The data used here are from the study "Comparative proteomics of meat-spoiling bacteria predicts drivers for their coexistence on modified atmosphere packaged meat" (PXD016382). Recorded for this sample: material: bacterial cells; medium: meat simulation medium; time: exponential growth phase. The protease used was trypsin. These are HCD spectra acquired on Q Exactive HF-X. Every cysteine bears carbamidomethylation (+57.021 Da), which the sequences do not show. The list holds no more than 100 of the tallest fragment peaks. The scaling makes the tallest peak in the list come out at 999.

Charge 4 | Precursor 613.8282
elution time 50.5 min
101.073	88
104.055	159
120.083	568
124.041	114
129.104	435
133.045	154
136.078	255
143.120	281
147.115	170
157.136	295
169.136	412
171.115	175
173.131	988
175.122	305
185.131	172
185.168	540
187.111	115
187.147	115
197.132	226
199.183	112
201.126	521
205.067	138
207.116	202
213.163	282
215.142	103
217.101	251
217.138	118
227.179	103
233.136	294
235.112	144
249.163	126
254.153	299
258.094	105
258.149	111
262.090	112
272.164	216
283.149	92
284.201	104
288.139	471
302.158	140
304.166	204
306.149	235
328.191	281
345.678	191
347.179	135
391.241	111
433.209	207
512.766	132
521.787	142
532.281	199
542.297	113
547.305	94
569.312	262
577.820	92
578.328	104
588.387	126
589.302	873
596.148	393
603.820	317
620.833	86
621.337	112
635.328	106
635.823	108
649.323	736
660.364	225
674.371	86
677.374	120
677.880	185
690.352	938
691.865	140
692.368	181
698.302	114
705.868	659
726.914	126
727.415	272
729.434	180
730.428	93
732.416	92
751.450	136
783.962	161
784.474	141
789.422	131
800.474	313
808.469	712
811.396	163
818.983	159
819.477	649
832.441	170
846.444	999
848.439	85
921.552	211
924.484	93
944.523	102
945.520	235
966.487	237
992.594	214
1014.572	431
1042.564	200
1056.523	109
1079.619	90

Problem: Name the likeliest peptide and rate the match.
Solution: GM[Oxidation]GIGKPHVMICIPVGVTGVEER, probability 0.95

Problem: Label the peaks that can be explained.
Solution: {"104.06": "M immonium", "133.05": "C(cam) immonium", "175.12": "y1", "205.07": "b2", "254.15": "PVG internal", "258.15": "GVT internal", "262.09": "b3", "304.17": "y2", "345.68": "y6 2+", "433.21": "y3", "512.77": "b10 2+", "521.79": "y10 2+", "532.28": "y4", "569.31": "b11 2+", "578.33": "y11 2+", "589.30": "y5", "649.32": "b12 2+", "674.37": "y18 3+", "690.35": "y6", "705.87": "b13 2+", "789.42": "y7", "832.44": "b16 2+", "846.44": "y8", "945.52": "y9", "1042.56": "y10"}
Probably co-isolated: FSAIGYGIVATK, charge 2, m/z 613.85; its peaks: y1 147.12, b2 235.11, b3 306.15, y7 751.45, y8 808.47, y9 921.55, y10 992.59, y11 1079.62